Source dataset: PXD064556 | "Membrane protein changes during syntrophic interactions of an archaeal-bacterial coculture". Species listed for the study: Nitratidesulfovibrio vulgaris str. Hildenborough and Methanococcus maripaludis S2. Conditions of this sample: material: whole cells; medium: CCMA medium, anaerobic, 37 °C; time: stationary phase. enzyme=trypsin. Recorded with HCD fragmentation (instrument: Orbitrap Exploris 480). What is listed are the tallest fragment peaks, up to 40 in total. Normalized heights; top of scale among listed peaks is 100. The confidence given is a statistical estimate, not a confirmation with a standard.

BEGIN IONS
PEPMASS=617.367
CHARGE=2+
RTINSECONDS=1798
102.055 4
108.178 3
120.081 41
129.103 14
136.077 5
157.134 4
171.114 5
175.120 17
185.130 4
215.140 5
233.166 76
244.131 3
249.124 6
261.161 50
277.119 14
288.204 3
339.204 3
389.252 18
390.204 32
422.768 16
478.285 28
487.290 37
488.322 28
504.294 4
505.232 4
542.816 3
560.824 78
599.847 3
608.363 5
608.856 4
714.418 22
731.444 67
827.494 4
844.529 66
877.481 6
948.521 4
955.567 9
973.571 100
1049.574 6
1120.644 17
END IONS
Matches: {"LFELDKVTLR": 0.99}
Mods: none
Elemental formula: C57H96N14O16
Monoisotopic mass: 1232.7129 Da
Explained intensity: 92%
Source protein: ATP-dependent Clp protease ATP-binding subunit ClpX (clpX, Q72CE7)
Precursor neutral mass: 1232.719 Da
Ions assigned: 175.120 y1 | 288.204 y2 | 389.252 y3 | 488.322 y4 | 731.444 y6 | 844.529 y7 | 422.768 y7^2 | 973.571 y8 | 487.290 y8^2 | 1120.644 y9 | 560.824 y9^2 | 261.161 b2 | 390.204 b3 | 714.418 y6-17 | 827.494 y7-17 | 955.567 y8-18 | 478.285 y8-18^2 | 233.166 a2 | 608.363 prec-18^2 | 608.856 prec-17^2 | 215.140 int. TL | 244.131 int. DK | 249.124 int. FE-28 | 277.119 int. FE | 505.232 int. FELD | 102.055 imm(E) | 120.081 imm(F)